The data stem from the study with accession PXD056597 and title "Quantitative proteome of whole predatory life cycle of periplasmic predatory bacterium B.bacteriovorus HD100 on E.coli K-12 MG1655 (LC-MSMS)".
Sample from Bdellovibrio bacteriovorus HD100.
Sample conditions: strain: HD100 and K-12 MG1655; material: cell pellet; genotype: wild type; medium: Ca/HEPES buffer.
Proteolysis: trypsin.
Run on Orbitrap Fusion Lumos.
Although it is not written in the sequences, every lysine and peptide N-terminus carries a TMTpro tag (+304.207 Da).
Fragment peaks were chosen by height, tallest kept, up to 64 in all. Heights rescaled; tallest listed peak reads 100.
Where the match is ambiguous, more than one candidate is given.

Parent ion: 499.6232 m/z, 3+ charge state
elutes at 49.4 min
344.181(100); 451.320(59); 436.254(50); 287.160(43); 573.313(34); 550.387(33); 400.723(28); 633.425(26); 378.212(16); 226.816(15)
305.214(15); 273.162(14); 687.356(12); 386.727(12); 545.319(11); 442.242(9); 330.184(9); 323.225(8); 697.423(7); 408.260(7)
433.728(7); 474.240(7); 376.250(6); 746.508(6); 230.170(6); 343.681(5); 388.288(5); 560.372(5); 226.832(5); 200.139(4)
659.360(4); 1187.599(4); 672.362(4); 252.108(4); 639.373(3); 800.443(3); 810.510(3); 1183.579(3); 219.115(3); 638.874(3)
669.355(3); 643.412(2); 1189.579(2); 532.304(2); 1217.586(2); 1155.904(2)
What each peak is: y1 +K = 451.320, y2 +V = 550.387, y3 +M(ox) = 697.423, y4 +L = 810.510, b1 +M = 436.254, b2 +H = 573.313, b2(2+) = 287.160, b3 +N = 687.356, b3(2+) = 344.181, b4 +L = 800.443, b4(2+) = 400.723, b5(2+) +M(ox) = 474.240, y3-64 = 633.425, y4-64 = 746.508, a1 = 408.260, a2 = 545.319, a3 = 659.360, int(HN) = 252.108, tag ion = 305.214
Interpretation: MHNLM(ox)VK 99%
Elemental formula: C53[13C]14H115N13[15N]4O16S2
Monoisotopic mass: 1495.8500 Da
Precursor mass error: -1.5 ppm
Matched intensity: 74%
Bond coverage: 6 of 6
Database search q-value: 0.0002
Source protein: 2-oxoisovalerate dehydrogenase subunit alpha (Bd0972, Q6MP90)
Position in protein: 58-64
Neutral mass: 1495.848 Da
Order not shown by the fragments: none